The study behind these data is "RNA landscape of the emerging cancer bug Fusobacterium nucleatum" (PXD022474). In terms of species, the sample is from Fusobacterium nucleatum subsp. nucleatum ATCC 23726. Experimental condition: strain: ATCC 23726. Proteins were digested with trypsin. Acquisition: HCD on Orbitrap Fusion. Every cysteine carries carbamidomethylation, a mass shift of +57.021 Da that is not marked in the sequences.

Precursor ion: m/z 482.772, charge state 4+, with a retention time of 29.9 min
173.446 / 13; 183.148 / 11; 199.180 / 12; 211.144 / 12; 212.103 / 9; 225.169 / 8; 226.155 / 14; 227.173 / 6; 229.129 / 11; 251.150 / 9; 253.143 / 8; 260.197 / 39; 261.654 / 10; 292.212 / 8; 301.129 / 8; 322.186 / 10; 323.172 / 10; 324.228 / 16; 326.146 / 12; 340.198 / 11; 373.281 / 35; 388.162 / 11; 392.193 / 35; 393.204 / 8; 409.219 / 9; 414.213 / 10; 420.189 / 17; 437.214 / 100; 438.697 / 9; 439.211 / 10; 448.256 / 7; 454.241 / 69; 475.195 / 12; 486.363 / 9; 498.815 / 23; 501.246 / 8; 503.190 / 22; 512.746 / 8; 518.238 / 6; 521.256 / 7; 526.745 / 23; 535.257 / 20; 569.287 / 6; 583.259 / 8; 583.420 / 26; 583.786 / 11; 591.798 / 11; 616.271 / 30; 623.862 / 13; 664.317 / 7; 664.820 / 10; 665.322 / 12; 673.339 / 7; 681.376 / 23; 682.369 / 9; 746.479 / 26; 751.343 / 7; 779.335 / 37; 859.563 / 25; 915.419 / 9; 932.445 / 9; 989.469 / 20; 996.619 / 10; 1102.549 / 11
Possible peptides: {"KPNNLN(+0.98)SYHLYPILLK": "firm"}
Modifications: deamidation on N6 | Formula: C91H142N22O24 | Calculated mass: 1927.0567 Da | Intensity explained: 67% | Bond coverage: 12 of 15
Annotated peaks:
b4-NH3	437.214
b4	454.241
y2	260.197
y3	373.281
y5	583.420
y6	746.479
y7	859.563
b9-NH3^2+	526.745
y11^2+	681.376
y8^2+	498.815
int N(+0.98)SYH	503.190
b9^2+	535.257
int PIL	324.228
b2	226.155
y10^2+	623.862
int IL-CO	199.180
int PI	211.144
b6-NH3	665.322
int PNN	326.146
b10^2+	591.798
b3	340.198
int SYH	388.162
int PI-CO	183.148
int YHL	414.213
b3-H2O	322.186
b3-NH3	323.172
b11-NH3^2+	664.820
y8	996.619
b8	932.445
b8-NH3	915.419
int PN	212.103
y4	486.363
int HL	251.150
int SYHL	501.246
int YH	301.129
y5^2+	292.212
int IL	227.173